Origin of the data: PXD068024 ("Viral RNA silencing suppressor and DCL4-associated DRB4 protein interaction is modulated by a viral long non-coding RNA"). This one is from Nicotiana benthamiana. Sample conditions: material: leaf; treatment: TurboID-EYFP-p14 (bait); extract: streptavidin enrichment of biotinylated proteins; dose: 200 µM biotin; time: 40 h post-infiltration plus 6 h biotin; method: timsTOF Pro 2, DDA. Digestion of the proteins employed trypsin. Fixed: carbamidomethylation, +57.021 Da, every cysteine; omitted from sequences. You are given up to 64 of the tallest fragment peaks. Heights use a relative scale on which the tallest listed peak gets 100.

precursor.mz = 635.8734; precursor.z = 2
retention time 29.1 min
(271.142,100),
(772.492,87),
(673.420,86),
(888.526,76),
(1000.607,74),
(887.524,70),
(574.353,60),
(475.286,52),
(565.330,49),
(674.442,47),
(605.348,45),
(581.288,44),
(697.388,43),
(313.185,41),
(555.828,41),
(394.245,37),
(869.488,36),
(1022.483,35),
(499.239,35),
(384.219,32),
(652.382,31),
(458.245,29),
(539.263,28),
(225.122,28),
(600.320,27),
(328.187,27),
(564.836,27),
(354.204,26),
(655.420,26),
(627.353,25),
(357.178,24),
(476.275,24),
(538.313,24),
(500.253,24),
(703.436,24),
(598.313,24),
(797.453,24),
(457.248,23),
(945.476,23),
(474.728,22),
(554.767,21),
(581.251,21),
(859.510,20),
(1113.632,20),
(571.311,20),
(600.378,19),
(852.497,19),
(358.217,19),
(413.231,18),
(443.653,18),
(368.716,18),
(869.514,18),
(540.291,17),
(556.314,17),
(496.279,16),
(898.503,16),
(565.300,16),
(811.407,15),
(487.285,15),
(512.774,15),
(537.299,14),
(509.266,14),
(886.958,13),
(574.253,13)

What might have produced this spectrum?
* AAQLDVVVTNKL (prob. 99%)

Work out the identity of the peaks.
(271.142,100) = b(3),
(772.492,87) = y(7),
(673.420,86) = y(6),
(888.526,76) = y(8) 13C,
(1000.607,74) = y(9),
(887.524,70) = y(8),
(574.353,60) = y(5),
(475.286,52) = y(4),
(565.330,49) = ?,
(674.442,47) = ?,
(605.348,45) = ?,
(581.288,44) = b(6)-NH3,
(697.388,43) = b(7),
(313.185,41) = int AQL,
(555.828,41) = y(10)-H2O^2,
(394.245,37) = ?,
(869.488,36) = ?,
(1022.483,35) = ?,
(499.239,35) = ?,
(384.219,32) = b(4),
(652.382,31) = ?,
(458.245,29) = ?,
(539.263,28) = ?,
(225.122,28) = ?,
(600.320,27) = ?,
(328.187,27) = int LDV,
(564.836,27) = y(10)^2,
(354.204,26) = ?,
(655.420,26) = y(6)-H2O,
(627.353,25) = parent-NH3^2,
(357.178,24) = int QLD,
(476.275,24) = ?,
(538.313,24) = ?,
(500.253,24) = ?,
(703.436,24) = ?,
(598.313,24) = b(6),
(797.453,24) = ?,
(457.248,23) = ?,
(945.476,23) = ?,
(474.728,22) = ?,
(554.767,21) = ?,
(581.251,21) = ?,
(859.510,20) = ?,
(1113.632,20) = ?,
(571.311,20) = ?,
(600.378,19) = ?,
(852.497,19) = ?,
(358.217,19) = ?,
(413.231,18) = ?,
(443.653,18) = ?,
(368.716,18) = ?,
(869.514,18) = y(8)-H2O,
(540.291,17) = ?,
(556.314,17) = y(10)-NH3^2,
(496.279,16) = ?,
(898.503,16) = ?,
(565.300,16) = ?,
(811.407,15) = ?,
(487.285,15) = ?,
(512.774,15) = ?,
(537.299,14) = ?,
(509.266,14) = ?,
(886.958,13) = ?,
(574.253,13) = ?

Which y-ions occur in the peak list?
y4, y5, y6, y7, y8, y9 and y10.